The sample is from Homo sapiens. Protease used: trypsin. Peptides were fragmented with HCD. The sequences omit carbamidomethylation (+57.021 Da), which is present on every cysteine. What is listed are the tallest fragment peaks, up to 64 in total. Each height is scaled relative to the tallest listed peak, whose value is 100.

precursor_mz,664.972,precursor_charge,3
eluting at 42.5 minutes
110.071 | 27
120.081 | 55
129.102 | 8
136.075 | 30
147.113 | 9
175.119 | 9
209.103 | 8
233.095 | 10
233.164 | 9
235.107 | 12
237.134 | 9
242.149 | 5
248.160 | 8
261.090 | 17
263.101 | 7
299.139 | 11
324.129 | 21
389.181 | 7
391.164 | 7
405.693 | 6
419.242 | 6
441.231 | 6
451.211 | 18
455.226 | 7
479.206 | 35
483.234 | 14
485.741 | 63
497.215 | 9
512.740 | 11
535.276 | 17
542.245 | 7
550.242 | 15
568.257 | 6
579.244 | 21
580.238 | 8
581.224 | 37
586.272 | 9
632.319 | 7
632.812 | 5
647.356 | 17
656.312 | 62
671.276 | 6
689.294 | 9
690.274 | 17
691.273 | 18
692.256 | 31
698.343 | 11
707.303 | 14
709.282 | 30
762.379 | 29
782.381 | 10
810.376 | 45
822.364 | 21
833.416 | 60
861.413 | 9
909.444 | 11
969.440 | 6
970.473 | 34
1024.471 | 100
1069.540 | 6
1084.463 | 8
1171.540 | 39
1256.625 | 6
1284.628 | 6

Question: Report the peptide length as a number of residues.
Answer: Peptide length = 16 residues.

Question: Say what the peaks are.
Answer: 120.081 immonium F; 129.102 y1-H2O; 136.075 immonium Y; 147.113 y1; 235.107 int DF-CO; 248.160 y2; 263.101 int DF; 299.139 a2; 391.164 y3-NH3; 405.693 b6(2+); 455.226 b7(2+); 483.234 b3; 512.740 b8(2+); 542.245 int PTEVD; 580.238 y5; 586.272 b9(2+); 691.273 y6-H2O; 692.256 y6-NH3; 709.282 y6; 782.381 a6; 810.376 b6; 822.364 y7; 909.444 b7; 969.440 y8; 1024.471 b8; 1084.463 y9; 1171.540 b9; 1256.625 a10; 1284.628 b10

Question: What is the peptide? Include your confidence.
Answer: YYRPTEVDFLQ[Deamidated]GDCTK, probability 99%

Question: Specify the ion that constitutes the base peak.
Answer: The annotation at m/z 1024.471 is b8, which stands for the first 8 residues (YYRPTEVD), charge 1+.

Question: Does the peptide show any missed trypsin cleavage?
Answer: No.